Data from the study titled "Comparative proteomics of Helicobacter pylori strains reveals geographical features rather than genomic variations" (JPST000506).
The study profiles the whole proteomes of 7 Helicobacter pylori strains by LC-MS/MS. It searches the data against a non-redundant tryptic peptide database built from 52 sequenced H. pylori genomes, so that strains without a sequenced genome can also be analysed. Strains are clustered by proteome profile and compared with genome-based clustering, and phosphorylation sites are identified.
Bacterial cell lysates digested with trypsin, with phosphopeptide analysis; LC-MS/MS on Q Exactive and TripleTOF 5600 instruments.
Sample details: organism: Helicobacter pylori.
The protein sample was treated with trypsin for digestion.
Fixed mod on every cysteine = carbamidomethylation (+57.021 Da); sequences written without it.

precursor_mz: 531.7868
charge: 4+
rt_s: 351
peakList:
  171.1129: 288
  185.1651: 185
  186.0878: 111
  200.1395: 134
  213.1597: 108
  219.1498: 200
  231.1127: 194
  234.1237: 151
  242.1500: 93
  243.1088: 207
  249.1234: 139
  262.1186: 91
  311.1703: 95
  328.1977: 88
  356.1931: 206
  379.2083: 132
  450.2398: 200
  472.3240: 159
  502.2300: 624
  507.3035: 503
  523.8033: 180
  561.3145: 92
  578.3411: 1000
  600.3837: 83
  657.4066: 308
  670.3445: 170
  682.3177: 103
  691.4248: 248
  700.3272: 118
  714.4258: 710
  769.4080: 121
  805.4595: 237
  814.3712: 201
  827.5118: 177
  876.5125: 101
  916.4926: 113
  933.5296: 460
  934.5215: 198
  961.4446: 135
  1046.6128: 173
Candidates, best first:
#1 EFKDPTNFVLGANIAGFRK	90%
Calculated mass: 2123.1164 Da
Error: +0.8 ppm
Explained intensity: 65%
Backbone bonds with an ion: 7 of 18
Precursor neutral mass: 2123.118 Da
Peak labels: 171.1129 -> LG internal, 185.1651 -> VL-CO internal, 186.0878 -> AN internal, 213.1597 -> VL internal, 234.1237 -> NF-CO internal, 242.1500 -> LGA internal, 243.1088 -> GAN internal, 249.1234 -> a_2, 262.1186 -> NF internal, 356.1931 -> LGAN internal, 502.2300 -> b_4-H2O, 507.3035 -> y_4, 523.8033 -> y_10++, 561.3145 -> y_5-NH3, 578.3411 -> y_5, 691.4248 -> y_6, 700.3272 -> b_6-H2O, 805.4595 -> y_7, 814.3712 -> b_7-H2O, 876.5125 -> y_8, 916.4926 -> y_9-NH3, 933.5296 -> y_9, 961.4446 -> b_8-H2O, 1046.6128 -> y_10